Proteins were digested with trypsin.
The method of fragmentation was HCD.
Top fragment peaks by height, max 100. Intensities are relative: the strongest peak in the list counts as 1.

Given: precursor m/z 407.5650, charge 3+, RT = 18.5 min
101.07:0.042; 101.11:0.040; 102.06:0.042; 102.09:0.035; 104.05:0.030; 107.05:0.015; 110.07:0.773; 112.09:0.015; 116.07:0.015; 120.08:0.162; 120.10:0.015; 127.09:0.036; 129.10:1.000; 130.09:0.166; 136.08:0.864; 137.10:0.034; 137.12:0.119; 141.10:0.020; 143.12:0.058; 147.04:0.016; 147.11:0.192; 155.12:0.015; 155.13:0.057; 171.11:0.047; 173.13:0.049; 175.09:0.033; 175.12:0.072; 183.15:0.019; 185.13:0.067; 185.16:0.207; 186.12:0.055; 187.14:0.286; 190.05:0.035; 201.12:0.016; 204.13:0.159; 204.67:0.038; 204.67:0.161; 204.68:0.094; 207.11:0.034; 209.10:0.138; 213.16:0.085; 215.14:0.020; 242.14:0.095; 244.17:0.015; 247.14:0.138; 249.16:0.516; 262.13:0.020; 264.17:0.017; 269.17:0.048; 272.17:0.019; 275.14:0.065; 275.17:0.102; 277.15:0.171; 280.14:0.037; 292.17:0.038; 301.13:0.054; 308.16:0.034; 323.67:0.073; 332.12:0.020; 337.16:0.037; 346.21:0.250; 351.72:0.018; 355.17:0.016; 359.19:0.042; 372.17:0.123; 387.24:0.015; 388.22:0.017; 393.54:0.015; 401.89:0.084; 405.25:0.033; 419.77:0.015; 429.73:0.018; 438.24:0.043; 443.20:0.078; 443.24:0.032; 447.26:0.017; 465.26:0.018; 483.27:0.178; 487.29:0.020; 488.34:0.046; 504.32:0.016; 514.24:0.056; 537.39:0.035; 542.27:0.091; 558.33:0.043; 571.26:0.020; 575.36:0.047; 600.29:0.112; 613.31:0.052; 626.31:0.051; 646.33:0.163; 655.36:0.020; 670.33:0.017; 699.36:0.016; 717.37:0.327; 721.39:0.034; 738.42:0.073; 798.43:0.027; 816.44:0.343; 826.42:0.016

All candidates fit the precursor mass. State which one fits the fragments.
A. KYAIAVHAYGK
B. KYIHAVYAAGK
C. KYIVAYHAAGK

KYIVAYHAAGK, labeled C. Looking at matched b and y ions, we get 5 for A, 9 for B and 18 for C.

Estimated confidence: 99%
Interpreted peaks: 101.11 -> a1+, 110.07 -> immonium H, 129.10 -> y1-H2O+, 130.09 -> y1-NH3+, 136.08 -> immonium Y, 143.12 -> internal-VA-CO, 147.11 -> y1+, 171.11 -> internal-VA, 185.16 -> internal-IV-CO, 186.12 -> y2-H2O+, 204.13 -> y2+, 209.10 -> internal-HA, 213.16 -> internal-IV, 242.14 -> y5++, 249.16 -> internal-YI-CO, 264.17 -> a2+, 275.14 -> b2-NH3+, 275.17 -> y3+, 277.15 -> internal-YI, 280.14 -> internal-HAA, 292.17 -> b2+, 301.13 -> internal-YH, 323.67 -> y6++, 337.16 -> internal-HAAG, 346.21 -> y4+, 359.19 -> y7++, 372.17 -> internal-AYH, 387.24 -> b3-H2O+, 388.22 -> b3-NH3+, 401.89 -> parent-NH3+++, 405.25 -> b3+, 429.73 -> b7-NH3++, 438.24 -> b7++, 443.20 -> internal-AYHA, 447.26 -> internal-YIVA, 465.26 -> y9++, 483.27 -> y5+, 487.29 -> b4-NH3+, 504.32 -> b4+, 558.33 -> b5-NH3+, 575.36 -> b5+, 646.33 -> y6+, 717.37 -> y7+, 721.39 -> b6-NH3+, 738.42 -> b6+, 816.44 -> y8+